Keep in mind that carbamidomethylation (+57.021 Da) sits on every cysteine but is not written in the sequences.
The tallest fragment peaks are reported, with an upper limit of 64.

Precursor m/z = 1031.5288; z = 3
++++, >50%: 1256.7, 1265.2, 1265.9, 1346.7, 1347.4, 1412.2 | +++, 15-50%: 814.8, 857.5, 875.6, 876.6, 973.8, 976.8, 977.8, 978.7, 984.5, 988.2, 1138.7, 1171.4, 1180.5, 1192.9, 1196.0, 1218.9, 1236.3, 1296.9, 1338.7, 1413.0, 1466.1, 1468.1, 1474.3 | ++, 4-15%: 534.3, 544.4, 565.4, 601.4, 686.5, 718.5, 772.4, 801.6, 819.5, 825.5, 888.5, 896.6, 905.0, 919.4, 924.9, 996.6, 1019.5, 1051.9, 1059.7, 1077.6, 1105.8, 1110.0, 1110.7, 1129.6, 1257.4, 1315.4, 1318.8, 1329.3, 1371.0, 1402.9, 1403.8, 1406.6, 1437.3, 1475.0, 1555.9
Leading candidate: AAQMYGINEVYLISHALLETGNGTSQLAK (0.90)
Modified residues: none; Molecular formula: C136H218N36O44S; Backbone bonds with an ion: 12 of 28; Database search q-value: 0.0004; Precursor neutral mass: 3091.565 Da
Marked peaks: 565.4 b5+, 686.5 y7-H2O+, 718.5 b7-NH3+, 801.6 y8-NH3+, 875.6 y9+, 976.8 y10+, 978.7 b9+, 984.5 y27+++, 1077.6 b10+, 1105.8 y11+, 1110.0 b20++, 1218.9 y12+, 1236.3 y23++, 1346.7 y25++, 1402.9 y14+, 1412.2 y26++

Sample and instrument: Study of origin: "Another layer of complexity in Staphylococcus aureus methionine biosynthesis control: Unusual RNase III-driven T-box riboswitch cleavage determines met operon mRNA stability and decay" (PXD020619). Derived from Staphylococcus aureus subsp. aureus str. Newman. Experimental condition: strain: Newman; material: cells; medium: chemically defined medium without methionine; treatment: methionine addition after methionine deprivation; dose: 10 mM methionine. Proteolysis: trypsin. Fragment m/z values are accurate only to about 0.5.